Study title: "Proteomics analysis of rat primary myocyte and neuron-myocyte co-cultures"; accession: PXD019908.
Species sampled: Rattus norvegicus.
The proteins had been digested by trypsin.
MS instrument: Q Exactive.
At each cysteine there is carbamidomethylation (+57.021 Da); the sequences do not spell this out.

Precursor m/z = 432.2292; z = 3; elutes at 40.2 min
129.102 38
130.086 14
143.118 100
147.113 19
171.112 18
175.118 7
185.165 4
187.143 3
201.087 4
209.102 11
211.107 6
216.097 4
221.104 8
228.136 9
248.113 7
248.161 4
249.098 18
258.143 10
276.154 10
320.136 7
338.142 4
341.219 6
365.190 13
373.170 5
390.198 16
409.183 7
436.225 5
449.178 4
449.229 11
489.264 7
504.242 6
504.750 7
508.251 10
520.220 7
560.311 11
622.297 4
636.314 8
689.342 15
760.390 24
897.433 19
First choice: GLVQHAEAVNEK
ID confidence: near certain
PTMs: none
Calculated mass: 1293.6677 Da
Precursor mass error: -1.5 ppm
Bonds covered: 9 of 11
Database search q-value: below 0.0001
Order not shown by the fragments: G1-L2, V3-Q4
Peak identities:
y1+: 147.113
y2+: 276.154
y3+: 390.198
y4+: 489.264
y5+: 560.311
y6+: 689.342
y7+: 760.390
y8+: 897.433
y8++: 449.229
b2+: 171.112
y1-H2O+: 129.102
y1-NH3+: 130.086
y2-H2O+: 258.143
y3-NH3+: 373.170
y9-H2O++: 504.242
y9-NH3++: 504.750
a2+: 143.118
internal AE: 201.087
internal HA: 209.102
internal VQ: 228.136
internal HAE-H2O: 320.136
internal HAE: 338.142
internal LVQ: 341.219
internal VQH: 365.190
internal HAEA: 409.183